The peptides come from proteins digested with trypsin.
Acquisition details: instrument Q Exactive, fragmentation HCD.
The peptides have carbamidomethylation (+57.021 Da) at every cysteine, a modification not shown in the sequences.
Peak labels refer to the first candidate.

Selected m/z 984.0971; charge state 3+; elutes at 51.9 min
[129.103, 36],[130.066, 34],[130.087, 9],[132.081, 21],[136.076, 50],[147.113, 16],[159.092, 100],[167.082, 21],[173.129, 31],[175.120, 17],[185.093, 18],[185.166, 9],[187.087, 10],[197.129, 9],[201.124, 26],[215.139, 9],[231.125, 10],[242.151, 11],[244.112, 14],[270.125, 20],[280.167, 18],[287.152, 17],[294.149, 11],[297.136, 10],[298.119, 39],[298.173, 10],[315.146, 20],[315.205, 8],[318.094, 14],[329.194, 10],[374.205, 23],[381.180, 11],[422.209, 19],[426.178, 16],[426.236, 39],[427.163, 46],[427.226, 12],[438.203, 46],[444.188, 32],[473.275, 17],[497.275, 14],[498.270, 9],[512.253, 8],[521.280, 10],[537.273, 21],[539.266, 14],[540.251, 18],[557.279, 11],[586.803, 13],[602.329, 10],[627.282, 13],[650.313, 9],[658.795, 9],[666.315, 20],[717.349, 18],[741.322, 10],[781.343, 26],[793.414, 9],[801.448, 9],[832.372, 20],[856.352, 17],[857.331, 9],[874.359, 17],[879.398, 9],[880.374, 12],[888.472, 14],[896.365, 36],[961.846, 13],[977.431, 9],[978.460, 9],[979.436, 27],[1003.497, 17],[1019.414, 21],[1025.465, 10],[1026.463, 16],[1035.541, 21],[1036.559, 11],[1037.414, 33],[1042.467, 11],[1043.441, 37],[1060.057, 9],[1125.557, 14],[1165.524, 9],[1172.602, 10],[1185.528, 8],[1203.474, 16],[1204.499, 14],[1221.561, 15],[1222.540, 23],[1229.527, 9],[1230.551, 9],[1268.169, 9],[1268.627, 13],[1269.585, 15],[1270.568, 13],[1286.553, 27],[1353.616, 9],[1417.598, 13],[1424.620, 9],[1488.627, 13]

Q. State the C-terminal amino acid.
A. Lysine [K].

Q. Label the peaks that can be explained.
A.
  147.11 y(1)
  294.15 y(2)
  381.18 y(3)
  438.20 y(4)
  537.27 y(5)
  666.32 y(6)
  781.34 y(7)
  896.37 y(8)
  1043.44 y(9)
  1229.53 y(10)
  1286.55 y(11)
  1417.60 y(12)
  1488.63 y(13)
  315.15 b(2)
  444.19 b(3)
  557.28 b(4)
  874.36 b(7)
  1037.41 b(8)
  129.10 y(1)-H2O
  130.09 y(1)-NH3
  374.21 y(4)-CH4SO
  473.28 y(5)-CH4SO
  717.35 y(7)-CH4SO
  832.37 y(8)-CH4SO
  979.44 y(9)-CH4SO
  1165.52 y(10)-CH4SO
  1222.54 y(11)-CH4SO
  1424.62 y(13)-CH4SO
  297.14 b(2)-H2O
  298.12 b(2)-NH3
  426.18 b(3)-H2O
  427.16 b(3)-NH3
  539.27 b(4)-H2O
  540.25 b(4)-NH3
  627.28 b(5)-NH3
  741.32 b(6)-H2O
  856.35 b(7)-H2O
  857.33 b(7)-NH3
  1019.41 b(8)-H2O
  1204.50 b(10)-NH3
  287.15 a(2)
  167.08 PS-H2O internal
  173.13 IS-CO internal
  185.09 PS internal
  201.12 IS internal
  242.15 LQ internal
  318.09 SDD internal
  426.24 PSLQ internal
  497.28 PSLQA internal
  136.08 immonium Y
  159.09 immonium W

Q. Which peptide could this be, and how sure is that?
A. QWEISDDYPSLQAMGWFN[+0.9840]N[+0.9840]EVGSM[+15.9949]K (prob. 99%)

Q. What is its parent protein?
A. Beta-crystallin A3 (CRYBA1, P05813), residues 138 to 162.

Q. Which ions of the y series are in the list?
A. y1, y2, y3, y4, y5, y6, y7, y8, y9, y10, y11, y12 and y13.

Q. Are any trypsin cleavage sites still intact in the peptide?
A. Missed cleavages: none.